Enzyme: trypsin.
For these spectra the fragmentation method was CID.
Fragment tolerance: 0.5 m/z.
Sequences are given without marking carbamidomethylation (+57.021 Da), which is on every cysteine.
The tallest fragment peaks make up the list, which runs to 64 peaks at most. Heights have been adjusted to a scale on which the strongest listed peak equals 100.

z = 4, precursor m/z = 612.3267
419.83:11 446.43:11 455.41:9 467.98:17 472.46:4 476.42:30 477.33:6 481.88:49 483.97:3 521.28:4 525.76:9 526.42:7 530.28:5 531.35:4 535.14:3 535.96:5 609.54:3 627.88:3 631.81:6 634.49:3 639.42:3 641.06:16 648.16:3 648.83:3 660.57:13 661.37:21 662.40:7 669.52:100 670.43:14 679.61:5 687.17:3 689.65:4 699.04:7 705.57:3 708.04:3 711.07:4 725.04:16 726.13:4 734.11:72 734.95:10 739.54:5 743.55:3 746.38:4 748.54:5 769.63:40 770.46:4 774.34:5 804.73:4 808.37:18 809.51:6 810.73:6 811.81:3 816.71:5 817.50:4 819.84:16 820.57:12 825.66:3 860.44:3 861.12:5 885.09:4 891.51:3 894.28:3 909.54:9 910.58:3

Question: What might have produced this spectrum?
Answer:
1) RIYDIFTAEGETVLNDHIALR 99%

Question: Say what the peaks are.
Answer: 419.83 -> y7++ | 455.41 -> b7++ or y4-NH3 | 472.46 -> y4 | 476.42 -> y8++ | 525.76 -> y9++ | 641.06 -> y11++ | 660.57 -> y12-H2O++ | 661.37 -> b5 | 662.40 -> b5 13C | 669.52 -> y12++ | 725.04 -> y13-H2O++ | 734.11 -> y13++ | 769.63 -> y14++ | 808.37 -> b6 | 809.51 -> b6 13C | 819.84 -> y15++ | 909.54 -> b7 | 910.58 -> b7 13C

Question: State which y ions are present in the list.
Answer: y4, y7, y8, y9, y11, y12, y13, y14 and y15.